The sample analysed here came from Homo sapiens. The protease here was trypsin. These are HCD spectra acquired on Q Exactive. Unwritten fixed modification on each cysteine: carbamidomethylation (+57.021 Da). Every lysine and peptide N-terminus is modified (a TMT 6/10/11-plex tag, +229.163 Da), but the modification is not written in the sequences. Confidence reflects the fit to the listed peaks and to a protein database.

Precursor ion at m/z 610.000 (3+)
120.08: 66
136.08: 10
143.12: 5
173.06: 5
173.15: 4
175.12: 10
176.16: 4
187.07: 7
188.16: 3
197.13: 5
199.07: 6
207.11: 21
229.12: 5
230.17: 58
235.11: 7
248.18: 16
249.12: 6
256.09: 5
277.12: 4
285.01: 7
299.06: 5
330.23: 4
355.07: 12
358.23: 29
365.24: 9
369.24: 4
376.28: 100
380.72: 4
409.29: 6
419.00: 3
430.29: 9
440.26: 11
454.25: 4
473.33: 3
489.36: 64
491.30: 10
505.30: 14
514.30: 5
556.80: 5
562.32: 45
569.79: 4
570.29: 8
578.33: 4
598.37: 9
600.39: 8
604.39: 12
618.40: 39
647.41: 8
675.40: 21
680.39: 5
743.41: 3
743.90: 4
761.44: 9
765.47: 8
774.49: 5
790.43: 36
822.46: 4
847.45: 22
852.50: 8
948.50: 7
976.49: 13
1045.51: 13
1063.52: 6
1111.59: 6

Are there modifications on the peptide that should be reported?
Negative.

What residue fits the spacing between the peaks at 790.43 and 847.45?
For a gap of 57.02, the match is glycine (G), with residue mass 57.02.

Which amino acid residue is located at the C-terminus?
Lysine, written K.

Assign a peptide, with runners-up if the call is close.
QFGIDGESFELK (prob. 99%)

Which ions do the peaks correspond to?
376.28 y1, 489.36 y2, 618.40 y3, 765.47 y4, 852.50 y5, 358.23 b1, 505.30 b2, 562.32 b3, 675.40 b4, 790.43 b5, 847.45 b6, 976.49 b7, 1063.52 b8, 600.39 y3-H2O, 1045.51 b8-H2O, 330.23 a1, 647.41 a4, 948.50 a7, 173.06 int DG, 187.07 int GE, 207.11 int SF-CO, 229.12 int ID, 235.11 int SF, 249.12 int FE-CO, 277.12 int FE, 120.08 F immonium, 230.17 intact tag

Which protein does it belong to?
RNA 3'-terminal phosphate cyclase-like protein (RCL1, Q9Y2P8), residues 142 to 153.

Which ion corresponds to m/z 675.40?
mz=675.40; ion=b4; description=the first 4 residues (QFGI), charge 1+

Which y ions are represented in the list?
y1, y2, y3, y4 and y5.